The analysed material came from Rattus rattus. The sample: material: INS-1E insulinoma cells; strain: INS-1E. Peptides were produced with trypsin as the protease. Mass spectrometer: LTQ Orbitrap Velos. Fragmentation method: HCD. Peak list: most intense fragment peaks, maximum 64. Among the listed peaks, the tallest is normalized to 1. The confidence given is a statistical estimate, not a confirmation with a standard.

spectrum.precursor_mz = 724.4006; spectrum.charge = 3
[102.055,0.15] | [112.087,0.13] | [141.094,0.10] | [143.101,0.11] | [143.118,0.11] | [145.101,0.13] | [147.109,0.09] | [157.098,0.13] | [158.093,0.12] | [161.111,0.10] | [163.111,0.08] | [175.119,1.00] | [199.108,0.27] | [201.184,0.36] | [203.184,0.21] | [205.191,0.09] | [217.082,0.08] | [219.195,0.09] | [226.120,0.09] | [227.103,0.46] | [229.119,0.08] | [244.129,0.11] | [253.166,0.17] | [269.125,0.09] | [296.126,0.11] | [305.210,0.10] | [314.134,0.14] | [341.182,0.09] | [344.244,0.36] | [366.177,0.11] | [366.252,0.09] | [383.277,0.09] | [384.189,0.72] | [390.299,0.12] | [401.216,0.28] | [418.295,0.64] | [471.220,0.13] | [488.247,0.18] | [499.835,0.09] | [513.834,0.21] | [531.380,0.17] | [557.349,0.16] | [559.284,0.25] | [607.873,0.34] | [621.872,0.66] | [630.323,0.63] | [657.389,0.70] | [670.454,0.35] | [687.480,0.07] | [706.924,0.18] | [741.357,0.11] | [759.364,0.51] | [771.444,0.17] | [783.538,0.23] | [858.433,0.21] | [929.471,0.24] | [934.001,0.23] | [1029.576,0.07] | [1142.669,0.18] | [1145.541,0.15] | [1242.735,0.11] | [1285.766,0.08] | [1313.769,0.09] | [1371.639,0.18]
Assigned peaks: 175.119 y1 +R | 401.216 y3 +PE | 488.247 y4 +S | 559.284 y5 +A | 630.323 y6 +A | 759.364 y7 +E | 858.433 y8 +V | 929.471 y9 +A | 1145.541 y11 +SE | 1371.639 y13 +PE | 418.295 b1 +[iTRAQ8plex]-L | 531.380 b2 +L | 687.480 b3 +R | 344.244 b3^2 | 513.834 b6^2 +LPE | 557.349 b7^2 +S | 1242.735 b8 +E | 621.872 b8^2 | 1313.769 b9 +A | 657.389 b9^2 | 706.924 b10^2 +V | 771.444 b11^2 +E | 158.093 y1-NH3 | 384.189 y3-NH3 | 471.220 y4-NH3 | 741.357 y7-H2O | 670.454 b3-NH3 | 783.538 b4-NH3 | 390.299 a1 | 1285.766 a9 | 199.108 PE-CO internal | 217.082 ES internal | 227.103 PE internal | 229.119 VE internal | 296.126 PES-H2O internal | 314.134 PES internal | 383.277 LRL internal | 102.055 imm E | 112.087 imm R-NH3 | 305.210 cleaved tag
Ranked matches:
  [iTRAQ8plex]-LLRLPESEAVEAASPER: 99%
Calculated monoisotopic mass: 2170.1901 Da
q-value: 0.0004
Protein match: Threonylcarbamoyl-AMP synthase (Yrdc, Q499R4)
Precursor neutral mass: 2170.180 Da
Order taken from the database: P5-E6, P15-E16